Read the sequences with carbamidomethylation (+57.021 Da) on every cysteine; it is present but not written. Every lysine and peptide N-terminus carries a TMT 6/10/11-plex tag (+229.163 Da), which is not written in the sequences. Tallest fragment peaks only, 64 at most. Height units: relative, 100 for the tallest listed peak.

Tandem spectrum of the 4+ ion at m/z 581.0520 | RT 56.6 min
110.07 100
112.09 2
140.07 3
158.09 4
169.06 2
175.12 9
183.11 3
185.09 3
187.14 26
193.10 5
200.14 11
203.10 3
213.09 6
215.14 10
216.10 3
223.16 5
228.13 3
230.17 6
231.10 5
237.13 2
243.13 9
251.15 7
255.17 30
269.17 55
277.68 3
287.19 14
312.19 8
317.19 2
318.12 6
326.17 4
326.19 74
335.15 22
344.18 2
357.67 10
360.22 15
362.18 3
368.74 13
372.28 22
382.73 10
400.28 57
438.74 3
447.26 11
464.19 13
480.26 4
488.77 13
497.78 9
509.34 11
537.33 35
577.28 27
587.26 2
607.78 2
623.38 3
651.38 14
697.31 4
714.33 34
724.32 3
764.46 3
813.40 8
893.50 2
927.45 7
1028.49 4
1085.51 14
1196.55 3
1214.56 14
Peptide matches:
1. GLHNIETIEGTNVHLECR | 99%
Matched intensity: 88%
Backbone bonds with an ion: 17 of 17
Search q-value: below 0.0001
Protein: Titin (sls, Q9I7U4)
Protein positions: 1296-1313
Species: Drosophila melanogaster
Neutral mass: 2320.179 Da
Order taken from the database: none
Annotated peaks:
110.07 100 imm H
112.09 2 imm R-NH3
140.07 3 unknown
158.09 4 y1-NH3
169.06 2 unknown
175.12 9 y1
183.11 3 unknown
185.09 3 unknown
187.14 26 internal TI-CO
193.10 5 unknown
200.14 11 internal NI-CO
203.10 3 internal ET-CO
213.09 6 internal ET-H2O
215.14 10 internal TI
216.10 3 internal TN
223.16 5 internal LH-CO
228.13 3 internal NI
230.17 6 whole tag
231.10 5 internal ET
237.13 2 internal VH
243.13 9 internal IE
251.15 7 internal LH
255.17 30 unknown
269.17 55 b3++
277.68 3 unknown
287.19 14 b1
312.19 8 unknown
317.19 2 b4-H2O++
318.12 6 y2-NH3
326.17 4 internal IET-H2O
326.19 74 b4++
335.15 22 y2
344.18 2 internal IET
357.67 10 y5++
360.22 15 unknown
362.18 3 unknown
368.74 13 unknown
372.28 22 a2
382.73 10 b5++
400.28 57 b2
438.74 3 b6-NH3++
447.26 11 b6++
464.19 13 y3
480.26 4 unknown
488.77 13 b7-H2O++
497.78 9 b7++
509.34 11 a3
537.33 35 b3
577.28 27 y4
587.26 2 unknown
607.78 2 y10++
623.38 3 a4
651.38 14 b4
697.31 4 y5-NH3
714.33 34 y5
724.32 3 unknown
764.46 3 b5
813.40 8 y6
893.50 2 b6
927.45 7 y7
1028.49 4 y8
1085.51 14 y9
1196.55 3 y10-H2O
1214.56 14 y10

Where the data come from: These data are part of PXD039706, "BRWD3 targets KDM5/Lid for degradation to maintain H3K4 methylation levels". Taxonomy: Drosophila melanogaster. Conditions of this sample: material: embryos; time: 18-24 h after egg laying; extract: anti-HA immunoprecipitation; mixed conditions: BRWD3-HA IP and Oregon-R control IP, 3 replicates each. Digest: trypsin. The measurements used Orbitrap Fusion as the mass spectrometer and HCD for fragmentation.